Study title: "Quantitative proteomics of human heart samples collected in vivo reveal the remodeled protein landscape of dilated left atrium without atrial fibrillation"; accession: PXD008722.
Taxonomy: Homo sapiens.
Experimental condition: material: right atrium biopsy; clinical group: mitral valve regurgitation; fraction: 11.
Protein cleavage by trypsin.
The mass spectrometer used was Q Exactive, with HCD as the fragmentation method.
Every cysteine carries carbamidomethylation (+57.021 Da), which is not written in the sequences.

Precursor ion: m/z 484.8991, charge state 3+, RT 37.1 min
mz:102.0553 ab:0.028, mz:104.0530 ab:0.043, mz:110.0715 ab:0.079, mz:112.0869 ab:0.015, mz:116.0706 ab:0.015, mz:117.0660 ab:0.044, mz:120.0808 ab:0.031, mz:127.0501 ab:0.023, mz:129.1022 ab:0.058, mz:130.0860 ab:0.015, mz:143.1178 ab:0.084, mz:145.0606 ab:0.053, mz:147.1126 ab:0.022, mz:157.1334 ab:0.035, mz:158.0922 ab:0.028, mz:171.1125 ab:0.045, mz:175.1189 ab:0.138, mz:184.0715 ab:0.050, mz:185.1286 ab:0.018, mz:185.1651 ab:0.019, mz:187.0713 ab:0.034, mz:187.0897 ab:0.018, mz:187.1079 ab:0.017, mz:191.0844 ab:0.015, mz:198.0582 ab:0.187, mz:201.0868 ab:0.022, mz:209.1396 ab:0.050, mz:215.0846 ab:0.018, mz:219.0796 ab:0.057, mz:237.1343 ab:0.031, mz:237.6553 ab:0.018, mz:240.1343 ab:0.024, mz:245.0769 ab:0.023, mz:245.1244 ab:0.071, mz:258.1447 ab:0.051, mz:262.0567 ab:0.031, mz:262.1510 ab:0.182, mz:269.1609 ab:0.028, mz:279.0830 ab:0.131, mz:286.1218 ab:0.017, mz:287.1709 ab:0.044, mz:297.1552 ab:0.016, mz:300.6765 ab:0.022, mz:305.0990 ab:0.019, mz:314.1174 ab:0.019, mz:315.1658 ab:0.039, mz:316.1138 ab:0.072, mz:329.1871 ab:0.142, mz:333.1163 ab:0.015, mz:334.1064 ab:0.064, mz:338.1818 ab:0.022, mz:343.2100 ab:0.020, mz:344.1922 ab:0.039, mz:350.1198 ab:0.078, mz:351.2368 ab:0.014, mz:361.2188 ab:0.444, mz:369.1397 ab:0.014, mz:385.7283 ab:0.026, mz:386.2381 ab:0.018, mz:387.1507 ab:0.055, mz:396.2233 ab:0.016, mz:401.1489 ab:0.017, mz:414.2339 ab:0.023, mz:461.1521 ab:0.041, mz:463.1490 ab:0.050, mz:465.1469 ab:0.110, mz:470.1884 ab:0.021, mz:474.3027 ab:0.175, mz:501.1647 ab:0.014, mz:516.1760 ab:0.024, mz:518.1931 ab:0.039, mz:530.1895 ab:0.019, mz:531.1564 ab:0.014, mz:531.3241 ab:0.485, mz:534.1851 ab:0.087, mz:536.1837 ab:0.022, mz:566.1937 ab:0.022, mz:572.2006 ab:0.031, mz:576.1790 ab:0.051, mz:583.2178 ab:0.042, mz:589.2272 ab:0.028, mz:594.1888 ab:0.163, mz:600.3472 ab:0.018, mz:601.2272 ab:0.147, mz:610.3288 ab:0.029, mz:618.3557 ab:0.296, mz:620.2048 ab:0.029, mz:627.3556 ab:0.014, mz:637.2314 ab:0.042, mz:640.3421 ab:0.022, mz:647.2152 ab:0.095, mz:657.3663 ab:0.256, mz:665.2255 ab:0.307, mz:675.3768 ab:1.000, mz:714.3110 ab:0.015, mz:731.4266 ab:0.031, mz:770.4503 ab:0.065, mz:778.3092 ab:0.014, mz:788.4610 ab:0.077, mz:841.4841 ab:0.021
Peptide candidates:
- M[Oxidation]MADEALGSGLVSR	low
- MM[Oxidation]ADEALGSGLVSR	low
The site of the modification is ambiguous.
Protein: Delta(3,5)-Delta(2,4)-dienoyl-CoA isomerase, mitochondrial (ECH1, Q13011) | Protein positions: 232-245 | Observed mass: 1451.675 Da
Fragment annotation (first sequence): 102.0553: Imm-E, 104.0530: Imm-M, 112.0869: Imm-R-NH3, 117.0660: int(GS-CO), 127.0501: int(GS-H2O), 143.1178: int(LG-CO), 145.0606: int(GS), 157.1334: int(AL-CO), 158.0922: y1-NH3, 171.1125: int(LG), 175.1189: y1, 185.1286: int(AL), 187.0713: int(AD), 187.1079: int(VS), 201.0868: int(EA), 215.0846: b2-CH4SO, 237.6553: y4 2+, 240.1343: int(LGS-H2O), 245.0769: int(DE), 245.1244: y2-NH3, 258.1447: int(LGS), 262.1510: y2, 279.0830: b2, 286.1218: b3-CH4SO, 300.6765: y6-H2O 2+, 315.1658: int(LGSG), 316.1138: int(ADE), 329.1871: y7-H2O 2+, 343.2100: y3-H2O, 344.1922: y3-NH3, 350.1198: b3, 361.2188: y3, 385.7283: y8-H2O 2+, 387.1507: int(ADEA), 401.1489: b4-CH4SO, 465.1469: b4, 474.3027: y4, 530.1895: b5-CH4SO, 531.3241: y5, 566.1937: a5, 576.1790: b5-H2O, 594.1888: b5, 600.3472: y6-H2O, 601.2272: b6-CH4SO, 618.3557: y6, 637.2314: a6, 647.2152: b6-H2O, 657.3663: y7-H2O, 665.2255: b6, 675.3768: y7, 714.3110: b7-CH4SO, 770.4503: y8-H2O, 778.3092: b7, 788.4610: y8, 841.4841: y9-H2O